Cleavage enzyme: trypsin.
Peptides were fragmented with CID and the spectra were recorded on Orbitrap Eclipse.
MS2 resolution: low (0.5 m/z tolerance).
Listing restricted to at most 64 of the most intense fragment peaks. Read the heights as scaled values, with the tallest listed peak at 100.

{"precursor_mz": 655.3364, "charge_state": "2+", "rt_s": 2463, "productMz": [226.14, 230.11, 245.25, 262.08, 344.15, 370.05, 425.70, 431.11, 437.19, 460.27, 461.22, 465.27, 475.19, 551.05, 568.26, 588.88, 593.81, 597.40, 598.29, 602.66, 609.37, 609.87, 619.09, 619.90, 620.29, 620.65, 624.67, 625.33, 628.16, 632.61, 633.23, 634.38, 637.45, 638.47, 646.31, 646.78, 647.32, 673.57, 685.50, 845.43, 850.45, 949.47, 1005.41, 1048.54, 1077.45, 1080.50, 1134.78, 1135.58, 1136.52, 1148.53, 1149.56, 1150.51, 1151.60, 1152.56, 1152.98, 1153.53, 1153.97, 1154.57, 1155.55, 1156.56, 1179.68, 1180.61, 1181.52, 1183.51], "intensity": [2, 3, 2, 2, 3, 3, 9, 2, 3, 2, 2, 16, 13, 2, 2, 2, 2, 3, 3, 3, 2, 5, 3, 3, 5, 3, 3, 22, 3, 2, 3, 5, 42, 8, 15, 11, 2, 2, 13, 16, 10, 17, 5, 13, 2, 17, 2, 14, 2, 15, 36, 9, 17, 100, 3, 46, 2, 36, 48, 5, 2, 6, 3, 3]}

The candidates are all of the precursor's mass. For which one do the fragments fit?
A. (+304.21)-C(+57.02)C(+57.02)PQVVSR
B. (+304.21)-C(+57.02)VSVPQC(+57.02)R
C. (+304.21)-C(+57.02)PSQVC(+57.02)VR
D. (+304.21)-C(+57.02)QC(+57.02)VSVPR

It is A, (+304.21)-C(+57.02)C(+57.02)PQVVSR. Matching b and y ions: 10 for A, 3 for B, 3 for C and 4 for D.

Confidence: confident
Peak assignments:
- 262.08: y2
- 344.15: y3-NH3
- 437.19: a1
- 460.27: y4
- 465.27: b1
- 597.40: a2
- 625.33: b2
- 646.31: precursor-H2O 2+
- 685.50: y6
- 845.43: y7
- 850.45: b4
- 949.47: b5
- 1048.54: b6
- 1135.58: b7
- 1136.52: b7 isotope